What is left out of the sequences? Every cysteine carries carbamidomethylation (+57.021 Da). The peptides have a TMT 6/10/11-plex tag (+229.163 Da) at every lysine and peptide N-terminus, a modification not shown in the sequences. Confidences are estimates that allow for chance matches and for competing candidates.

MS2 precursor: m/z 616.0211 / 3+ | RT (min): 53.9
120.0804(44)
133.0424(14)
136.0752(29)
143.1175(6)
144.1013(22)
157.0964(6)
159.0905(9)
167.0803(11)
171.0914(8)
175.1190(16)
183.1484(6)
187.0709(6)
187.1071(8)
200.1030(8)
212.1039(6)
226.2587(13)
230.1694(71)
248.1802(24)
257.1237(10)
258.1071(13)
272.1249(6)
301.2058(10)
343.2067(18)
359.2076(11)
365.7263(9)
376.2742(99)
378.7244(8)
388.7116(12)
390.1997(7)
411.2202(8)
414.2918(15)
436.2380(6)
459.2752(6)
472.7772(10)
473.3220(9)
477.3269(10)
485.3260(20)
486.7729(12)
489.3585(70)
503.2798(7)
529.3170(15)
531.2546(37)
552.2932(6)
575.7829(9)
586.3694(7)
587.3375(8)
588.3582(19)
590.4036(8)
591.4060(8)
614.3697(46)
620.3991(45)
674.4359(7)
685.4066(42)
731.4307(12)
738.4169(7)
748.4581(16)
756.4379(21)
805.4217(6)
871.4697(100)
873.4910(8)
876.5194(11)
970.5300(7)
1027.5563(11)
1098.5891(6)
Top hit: ALAEAADVGAQMIK (0.99)
Elemental formula: C75[13C]8H142N18[15N]2O24S
Intensity explained: 57%
Bonds covered: 13 of 13
Species: Homo sapiens
Peak assignments: 871.4697: b7, 376.2742: y1, 230.1694: tag ion, 489.3585: y2, 614.3697: b4, 620.3991: y3, 685.4066: b5, 756.4379: b6, 485.3260: b3, 748.4581: y4, 414.2918: b2, 258.1071: int. AAD, 731.4307: y4-NH3, 1027.5563: b9, 876.5194: y6, 301.2058: b1, 257.1237: int. GAQ, 200.1030: int. AQ, 970.5300: b8, 157.0964: int. VG, 187.0709: int. AD, 1098.5891: b10, 272.1249: int. AEA

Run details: This sample is of Homo sapiens origin. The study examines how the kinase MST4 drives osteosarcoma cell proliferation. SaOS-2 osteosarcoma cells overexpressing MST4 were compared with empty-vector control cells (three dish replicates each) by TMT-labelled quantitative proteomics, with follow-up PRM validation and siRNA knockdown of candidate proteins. Experimental condition: strain: SaOS-2; material: osteosarcoma cells; tmt mix: MST4 overexpression and empty vector control, three replicates each. Digestion enzyme: trypsin. MS/MS on Orbitrap Fusion, fragmentation by HCD.